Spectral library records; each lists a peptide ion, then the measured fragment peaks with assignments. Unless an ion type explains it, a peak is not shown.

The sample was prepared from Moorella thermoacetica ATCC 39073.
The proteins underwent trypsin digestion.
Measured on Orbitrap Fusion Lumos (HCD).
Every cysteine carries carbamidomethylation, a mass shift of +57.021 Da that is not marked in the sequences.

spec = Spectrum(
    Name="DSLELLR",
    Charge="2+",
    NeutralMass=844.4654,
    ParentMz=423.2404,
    peak_mz=np.array([158.093, 173.129, 175.072, 175.119, 183.113, 185.056, 199.180, 201.123, 203.067, 215.139, 227.175, 243.134, 271.176, 288.203, 298.142, 356.220, 384.260, 401.287, 512.320, 530.330, 643.414, 712.435, 730.443]),
    rel=np.array([442, 1058, 2959, 2781, 321, 302, 305, 369, 1287, 900, 183, 1156, 801, 1400, 901, 368, 374, 4683, 1366, 10000, 5156, 226, 395]),
    annotation=["y1-NH3", "int SL-CO", "a2", "y1", "int SL-H2O", "b2-H2O", "int LL-CO", "int SL", "b2", "int LE-CO", "int LL", "int LE", "y2-NH3", "y2", "b3-H2O", "int LEL", "y3-NH3", "y3", "y4-H2O", "y4", "y5", "y6-H2O", "y6"]
)
Reliability: 0.99

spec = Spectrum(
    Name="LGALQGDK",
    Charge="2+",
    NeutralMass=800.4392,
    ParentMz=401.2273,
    peak_mz=np.array([129.103, 130.087, 143.118, 147.113, 171.113, 242.150, 319.162, 429.209, 430.193, 447.221, 560.306, 631.340, 688.365]),
    rel=np.array([3183, 1305, 1689, 2143, 2729, 2502, 3215, 1246, 2340, 2076, 2323, 2935, 10000]),
    annotation=["y1-H2O", "y1-NH3", "a2", "y1", "b2", "b3", "y3", "y4-H2O", "y4-NH3", "y4", "y5", "y6", "y7"]
)
Reliability: 0.99

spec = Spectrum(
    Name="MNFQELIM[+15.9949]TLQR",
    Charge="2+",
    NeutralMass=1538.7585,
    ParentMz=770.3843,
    peak_mz=np.array([120.081, 175.119, 246.091, 276.134, 303.178, 600.350, 713.435, 777.434, 826.522, 890.524, 955.559, 1019.562, 1083.627, 1230.690]),
    rel=np.array([10000, 333, 466, 167, 317, 219, 273, 241, 217, 205, 331, 244, 169, 286]),
    annotation=["F immonium", "y1", "b2", "int FQ", "y2", "y5-CH4SO", "y6-CH4SO", "y6", "y7-CH4SO", "y7", "y8-CH4SO", "y8", "y9-CH4SO", "y10-CH4SO"]
)
Reliability: 0.98

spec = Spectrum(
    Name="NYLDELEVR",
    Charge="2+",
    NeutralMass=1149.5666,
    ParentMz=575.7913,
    peak_mz=np.array([136.076, 175.119, 201.124, 229.118, 245.077, 249.160, 250.119, 257.160, 261.087, 274.188, 277.156, 278.114, 358.160, 373.186, 374.172, 391.198, 403.230, 487.205, 516.315, 567.281, 627.351, 645.357, 742.368, 760.384, 856.445, 873.468, 1036.541]),
    rel=np.array([2399, 839, 159, 255, 177, 488, 7871, 166, 394, 1683, 150, 1749, 276, 273, 283, 1241, 630, 218, 1351, 117, 337, 2607, 253, 7886, 159, 10000, 342]),
    annotation=["Y immonium", "y1", "int LD-CO", "int LD", "int DE", "int YL-CO", "a2", "y2-NH3", "b2-NH3", "y2", "int YL", "b2", "int LDE", "b3-H2O", "b3-NH3", "b3", "y3", "int DELE", "y4", "prec-NH3 2+", "y5-H2O", "y5", "y6-H2O", "y6", "y7-NH3", "y7", "y8"]
)
Reliability: 0.99

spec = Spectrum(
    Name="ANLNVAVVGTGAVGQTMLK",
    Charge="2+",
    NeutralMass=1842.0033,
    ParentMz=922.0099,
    peak_mz=np.array([129.102, 147.113, 186.087, 228.135, 271.177, 285.158, 287.137, 299.171, 413.215, 512.286, 566.292, 677.361, 904.479, 1062.566, 1161.633, 1260.698, 1331.732]),
    rel=np.array([5655, 4020, 6093, 5639, 5876, 3128, 2821, 10000, 2700, 3413, 3271, 7872, 5175, 9312, 9130, 3777, 4974]),
    annotation=["y1-H2O", "y1", "b2", "int GAV", "a3", "int NVA", "int GQT", "b3", "b4", "b5", "b6-NH3", "y6", "y9", "y11", "y12", "y13", "y14"]
)
Reliability: 0.99